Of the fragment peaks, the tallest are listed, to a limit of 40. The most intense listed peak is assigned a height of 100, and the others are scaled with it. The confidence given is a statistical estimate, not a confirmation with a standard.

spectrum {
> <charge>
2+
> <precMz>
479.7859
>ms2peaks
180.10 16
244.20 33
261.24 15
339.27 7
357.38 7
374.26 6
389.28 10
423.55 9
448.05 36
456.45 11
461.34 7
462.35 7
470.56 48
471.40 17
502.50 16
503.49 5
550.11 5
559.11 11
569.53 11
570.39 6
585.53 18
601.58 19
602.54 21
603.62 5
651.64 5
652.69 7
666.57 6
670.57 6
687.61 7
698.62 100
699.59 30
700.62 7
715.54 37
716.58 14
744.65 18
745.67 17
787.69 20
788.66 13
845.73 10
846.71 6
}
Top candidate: LM[+15.9949]LDLIPK [0.99]
PTMs: oxidation on M2
Formula: C44H79N9O12S
Precursor error: +0.4 ppm
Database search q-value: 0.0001
Order taken from the database: P7-K8
Assignments: 698.62 (y6) | 470.56 (y4) | 715.54 (b6) | 244.20 (y2) | 699.59 (y6 13C) | 602.54 (b5) | 585.53 (y5) | 261.24 (b2) | 716.58 (b6 13C) | 845.73 (y7) | 423.55 (y7(2+)) | 339.27 (y3-18) | 687.61 (a6) | 357.38 (y3) | 461.34 (a4) | 374.26 (b3) | 846.71 (y7 13C) | 603.62 (b5 13C)

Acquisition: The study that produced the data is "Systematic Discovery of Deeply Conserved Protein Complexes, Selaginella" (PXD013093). Sample from Selaginella moellendorffii. Sample conditions: run type: fraction series; material: green tissue; extract: native protein extract, size exclusion chromatography; fraction: SEC fraction 26. Protein digestion was performed with trypsin. The instrument used was Orbitrap Fusion Lumos. Fragment masses are of low resolution, good to about 0.5 m/z.